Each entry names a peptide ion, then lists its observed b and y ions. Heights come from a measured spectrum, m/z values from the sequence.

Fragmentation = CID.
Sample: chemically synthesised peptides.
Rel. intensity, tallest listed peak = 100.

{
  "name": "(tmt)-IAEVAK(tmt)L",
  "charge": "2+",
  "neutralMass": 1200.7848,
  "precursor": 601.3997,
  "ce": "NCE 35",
  "mz_array": [343.2543,414.2914,430.2762,489.3598,535.8524,543.3340,560.3969,642.4024,659.4653,713.4395,788.5079,859.5450],
  "intensity_array": [35,24,1,22,85,60,42,28,49,20,35,100],
  "annotation": ["b1","b2","y6(2+)","y2","b6(2+)","b3","y3","b4","y4","b5","y5","y6"]
}

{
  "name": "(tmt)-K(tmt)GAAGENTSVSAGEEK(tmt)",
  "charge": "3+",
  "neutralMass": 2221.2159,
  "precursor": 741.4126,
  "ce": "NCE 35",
  "mz_array": [294.2177,322.7284,346.1948,358.2470,376.2757,381.7134,393.7655,422.2763,425.2294,474.7636,486.7976,505.3183,518.2796,543.8190,568.8035,587.4281,594.3429,625.8250,634.3609,637.8589,644.4496,687.3931,690.3463,691.3824,715.4867,718.8569,730.9091,754.3755,762.4195,766.4277,786.5238,789.8940,794.9384,818.4048,843.5453,849.4515,859.4597,923.9810,948.5200,972.5878,1035.5520,1086.6307,1136.5996,1187.6785,1250.6426,1274.7104,1373.7789],
  "intensity_array": [1,2,1,5,23,2,7,6,1,5,13,33,1,23,4,8,39,7,18,100,6,50,8,87,23,15,26,3,37,25,13,2,12,3,7,94,35,28,22,11,22,5,6,3,4,2,2],
  "annotation": ["b1(2+)","b2(2+)","y4(2+)","b3(2+)","y1","y5(2+)","b4(2+)","b5(2+)","y6(2+)","y7(2+)","b6(2+)","y2","y8(2+)","b7(2+)","y9(2+)","b1","b8(2+)","y10(2+)","y3","b9(2+)","b2","b10(2+)","y11(2+)","y4","b3","y12(2+)","b11(2+)","y13(2+)","y5","b12(2+)","b4","y14(2+)","b13(2+)","y15(2+)","b5","y6","b14(2+)","b15(2+)","y7","b6","y8","b7","y9","b8","y10","b9","b10"]
}

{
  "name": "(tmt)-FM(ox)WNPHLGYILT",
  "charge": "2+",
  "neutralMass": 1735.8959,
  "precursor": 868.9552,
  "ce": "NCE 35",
  "mz_array": [377.2386,524.2740,529.7576,586.2996,614.8104,679.4025,680.8395,696.3420,710.3533,752.8841,809.4261,816.4614,824.3962,913.5142,921.4490,1058.5079,1171.5920,1228.6135,1360.6719],
  "intensity_array": [1,1,18,19,24,2,2,75,2,100,78,2,17,7,1,12,8,1,1],
  "annotation": ["b1","b2","b6(2+)","b7(2+)","b8(2+)","y6","y11(2+)","b9(2+)","b3","b10(2+)","b11(2+)","y7","b4","y8","b5","b6","b7","b8","y11"]
}

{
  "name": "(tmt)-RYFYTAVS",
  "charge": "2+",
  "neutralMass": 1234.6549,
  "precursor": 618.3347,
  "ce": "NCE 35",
  "mz_array": [386.2713,430.2368,480.7607,516.2792,549.3347,565.8134,696.4031,859.4664,960.5141,1031.5511,1130.6196],
  "intensity_array": [1,2,11,77,1,100,2,2,3,18,1],
  "annotation": ["b1","b4(2+)","b5(2+)","b6(2+)","b2","b7(2+)","b3","b4","b5","b6","b7"]
}

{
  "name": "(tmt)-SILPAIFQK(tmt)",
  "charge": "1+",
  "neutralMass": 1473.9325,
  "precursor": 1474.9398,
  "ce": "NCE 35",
  "mz_array": [430.2863,504.3343,543.3704,640.4232,651.4027,711.4603,764.4868,824.5443,835.5239,932.5767,971.6127,1045.6608,1099.6713,1158.7448],
  "intensity_array": [3,7,21,4,19,24,15,26,2,100,17,32,26,17],
  "annotation": ["b2","y2","b3","b4","y3","b5","y4","b6","y5","y6","b7","y7","b8","y8"]
}

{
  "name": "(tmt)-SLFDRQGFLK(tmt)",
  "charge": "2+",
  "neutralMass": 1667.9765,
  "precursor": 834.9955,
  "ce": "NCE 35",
  "mz_array": [317.2022,376.2757,430.2863,488.7743,489.3598,546.8218,577.3547,590.8193,620.3560,636.4282,647.3613,676.8980,692.3817,693.4497,848.4828,976.5413,977.6094,1033.5629,1092.6364,1180.6312,1239.7047,1293.7153,1352.7888],
  "intensity_array": [8,27,8,4,100,1,10,6,7,5,10,5,93,39,8,9,81,5,6,7,8,20,5],
  "annotation": ["b1","y1","b2","b6(2+)","y2","y7(2+)","b3","b8(2+)","y8(2+)","y3","b9(2+)","y9(2+)","b4","y4","b5","b6","y6","b7","y7","b8","y8","b9","y9"]
}

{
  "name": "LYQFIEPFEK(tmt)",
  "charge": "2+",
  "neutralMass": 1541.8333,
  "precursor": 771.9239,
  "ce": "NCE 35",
  "mz_array": [277.1547,376.2757,405.2133,505.3183,552.2817,569.8209,633.8502,652.3867,665.3657,715.3819,749.4395,794.4083,878.4821,891.4611,991.5662,1038.5295,1138.6345,1167.5721],
  "intensity_array": [1,22,7,4,13,2,14,3,29,3,100,27,59,1,15,2,11,12],
  "annotation": ["b2","y1","b3","y2","b4","y7(2+)","y8(2+)","y3","b5","y9(2+)","y4","b6","y5","b7","y6","b8","y7","b9"]
}

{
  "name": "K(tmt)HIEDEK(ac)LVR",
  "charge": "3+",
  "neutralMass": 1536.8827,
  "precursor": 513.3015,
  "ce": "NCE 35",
  "mz_array": [175.1190,248.1657,274.1874,279.1921,304.7077,369.2290,387.2714,426.7425,465.7482,491.2638,495.3241,522.2902,557.3770,576.3165,590.8196,608.4081,632.8586,682.3928,686.4196,801.4465,930.4891,1043.5731],
  "intensity_array": [8,100,7,2,59,22,8,24,1,6,86,7,11,11,6,3,19,19,17,43,55,17],
  "annotation": ["y1","b2(2+)","y2","y4(2+)","b3(2+)","b4(2+)","y3","b5(2+)","y7(2+)","b6(2+)","b2","y8(2+)","y4","b7(2+)","y9(2+)","b3","b8(2+)","b9(2+)","y5","y6","y7","y8"]
}

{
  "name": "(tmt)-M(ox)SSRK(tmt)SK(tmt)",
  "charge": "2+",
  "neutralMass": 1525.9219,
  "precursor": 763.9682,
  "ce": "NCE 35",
  "mz_array": [376.2757,377.2056,463.3078,464.2376,532.8180,575.8691,576.3340,707.3708,1063.6989,1064.6287,1150.7308,1151.6606],
  "intensity_array": [72,57,5,67,2,2,7,12,44,18,100,76],
  "annotation": ["y1","b1","y2","b2","b5(2+)","y6(2+)","b6(2+)","b4","y5","b5","y6","b6"]
}